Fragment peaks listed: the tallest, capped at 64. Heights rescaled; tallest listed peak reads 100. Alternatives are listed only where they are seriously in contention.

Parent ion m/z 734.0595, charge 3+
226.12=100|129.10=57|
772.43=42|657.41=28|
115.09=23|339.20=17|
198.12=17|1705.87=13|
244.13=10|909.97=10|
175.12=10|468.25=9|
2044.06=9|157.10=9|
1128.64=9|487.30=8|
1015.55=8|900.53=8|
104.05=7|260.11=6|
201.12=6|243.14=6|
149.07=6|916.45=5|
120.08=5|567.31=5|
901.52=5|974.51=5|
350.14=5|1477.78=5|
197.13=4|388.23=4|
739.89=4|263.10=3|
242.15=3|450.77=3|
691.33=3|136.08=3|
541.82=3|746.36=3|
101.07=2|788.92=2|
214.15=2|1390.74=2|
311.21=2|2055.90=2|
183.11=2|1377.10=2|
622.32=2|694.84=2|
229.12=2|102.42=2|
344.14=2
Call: GVPQIEVSFDIDKN[Deamidated]GIVNVR, almost certain, 99%
Formula: C97H158N26O32
Calculated mass: 2199.1535 Da
Error: +1.4 ppm
Matched intensity: 83%
Protein: Chaperone protein DnaK (dnaK, P17820)
Organism: Bacillus subtilis
Neutral mass: 2199.157 Da
Assigned peaks: y1 = 175.12 | y3 = 388.23 | y4 = 487.30 | y6 = 657.41 | y7 = 772.43 | y8 = 900.53 | y8++ = 450.77 | y9 = 1015.55 | y10 = 1128.64 | y12 = 1390.74 | y13 = 1477.78 | y14++ = 788.92 | y15 = 1705.87 | y16++ = 909.97 | y18 = 2044.06 | b2 = 157.10 | a2 = 129.10 | int VP = 197.13 | int PQ-CO = 198.12 | int EV-CO = 201.12 | int QI-CO = 214.15 | int PQ = 226.12 | int EV = 229.12 | int QI = 242.15 | int IE = 243.14 | int DK = 244.13 | int FD = 263.10 | int PQI = 339.20 | int DID = 344.14 | int SFD = 350.14 | int PQIE = 468.25 | int PQIEV = 567.31 | imm(Q) = 101.07 | imm(F) = 120.08

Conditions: Sample organism: Bacillus subtilis subsp. subtilis str. 168. Conditions of this sample: strain: 168. The proteins underwent trypsin digestion. The instrument used was Q Exactive.